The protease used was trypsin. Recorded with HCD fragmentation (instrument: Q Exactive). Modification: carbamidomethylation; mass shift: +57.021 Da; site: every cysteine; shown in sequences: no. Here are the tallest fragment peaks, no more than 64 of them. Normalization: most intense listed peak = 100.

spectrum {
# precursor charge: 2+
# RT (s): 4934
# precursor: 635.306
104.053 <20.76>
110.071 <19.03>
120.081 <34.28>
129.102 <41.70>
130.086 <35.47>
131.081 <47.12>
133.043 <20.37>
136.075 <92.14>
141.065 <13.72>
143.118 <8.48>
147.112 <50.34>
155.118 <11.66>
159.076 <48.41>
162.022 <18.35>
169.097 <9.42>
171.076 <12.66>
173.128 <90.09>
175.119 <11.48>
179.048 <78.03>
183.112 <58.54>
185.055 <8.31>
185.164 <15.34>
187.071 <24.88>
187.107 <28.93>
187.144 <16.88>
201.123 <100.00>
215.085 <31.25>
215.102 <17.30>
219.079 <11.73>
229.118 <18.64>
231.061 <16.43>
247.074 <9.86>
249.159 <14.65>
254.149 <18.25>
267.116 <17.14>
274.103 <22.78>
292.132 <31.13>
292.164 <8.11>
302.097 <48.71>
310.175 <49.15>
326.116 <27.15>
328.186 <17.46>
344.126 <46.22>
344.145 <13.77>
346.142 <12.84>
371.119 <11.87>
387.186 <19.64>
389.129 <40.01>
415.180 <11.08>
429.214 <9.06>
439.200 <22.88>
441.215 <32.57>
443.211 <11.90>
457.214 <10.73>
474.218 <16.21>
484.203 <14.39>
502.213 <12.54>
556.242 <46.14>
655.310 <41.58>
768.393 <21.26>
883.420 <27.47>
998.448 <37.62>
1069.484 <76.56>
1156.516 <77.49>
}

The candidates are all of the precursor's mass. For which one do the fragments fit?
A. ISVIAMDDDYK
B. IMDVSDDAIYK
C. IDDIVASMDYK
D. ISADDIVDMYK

ISADDIVDMYK, listed as D. b and y ions matched: 5 for A, 3 for B, 6 for C and 13 for D.

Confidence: firm
Interpreted peaks:
104.05	M immonium
129.10	y1-H2O
130.09	y1-NH3
131.08	int SA-CO
136.08	Y immonium
141.07	int SA-H2O
147.11	y1
159.08	int SA
173.13	a2
183.11	b2-H2O
187.07	int AD
187.11	int VD-CO
201.12	b2
215.10	int VD
219.08	int DM-CO
229.12	int DI
231.06	int DD
247.07	int DM
254.15	b3-H2O
274.10	int SAD
292.16	y2-H2O
302.10	int ADD
310.18	y2
328.19	int DIV
344.15	int DDI
346.14	int VDM
387.19	b4
389.13	int SADD
415.18	int ADDI
441.22	y3
443.21	int DDIV
474.22	a5
484.20	b5-H2O
502.21	b5
556.24	y4
655.31	y5
768.39	y6
883.42	y7
998.45	y8
1069.48	y9
1156.52	y10